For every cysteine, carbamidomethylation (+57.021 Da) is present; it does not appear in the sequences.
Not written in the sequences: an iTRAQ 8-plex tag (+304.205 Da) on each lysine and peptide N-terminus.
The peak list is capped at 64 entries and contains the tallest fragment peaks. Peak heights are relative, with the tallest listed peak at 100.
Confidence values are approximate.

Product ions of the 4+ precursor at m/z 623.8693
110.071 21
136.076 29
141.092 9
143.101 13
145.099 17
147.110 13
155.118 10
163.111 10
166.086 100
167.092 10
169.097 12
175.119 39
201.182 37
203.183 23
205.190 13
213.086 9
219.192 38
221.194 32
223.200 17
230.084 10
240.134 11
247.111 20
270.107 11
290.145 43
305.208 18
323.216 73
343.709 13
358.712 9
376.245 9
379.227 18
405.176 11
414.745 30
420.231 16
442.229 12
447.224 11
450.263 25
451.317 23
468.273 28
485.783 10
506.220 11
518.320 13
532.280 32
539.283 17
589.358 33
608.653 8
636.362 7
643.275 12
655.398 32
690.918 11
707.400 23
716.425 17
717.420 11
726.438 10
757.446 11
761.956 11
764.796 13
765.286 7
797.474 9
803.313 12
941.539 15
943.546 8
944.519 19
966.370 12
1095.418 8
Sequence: AAAAPAAAAAAAPKEEAK [0.90]
Mods: only the fixed ones
Formula: C89[13C]21H186N29[15N]3O32
Theoretical neutral mass: 2491.4527 Da
Matched intensity: 15%
Backbone bonds with an ion: 10 of 17
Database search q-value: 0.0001
Organism: Penaeus vannamei
Measured neutral mass: 2491.448 Da
Peptide ends: one end was not made by the enzyme
Peaks accounted for: 451.317 -> y_1; 655.398 -> y_6^2; 690.918 -> y_7^2; 726.438 -> y_8^2; 761.956 -> y_9^2; 797.474 -> y_10^2; 376.245 -> b_1; 518.320 -> b_3; 589.358 -> b_4; 757.446 -> b_6; 717.420 -> y_8-H2O^2; 943.546 -> y_14-H2O^2

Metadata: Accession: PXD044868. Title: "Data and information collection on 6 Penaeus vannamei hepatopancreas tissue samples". The origin of the sample is Penaeus vannamei. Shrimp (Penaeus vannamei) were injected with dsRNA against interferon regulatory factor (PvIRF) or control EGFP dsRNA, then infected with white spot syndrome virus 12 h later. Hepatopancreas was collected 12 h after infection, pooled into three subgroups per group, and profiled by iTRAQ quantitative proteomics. Digestion protease: trypsin. The mass spectrometer was Q Exactive HF.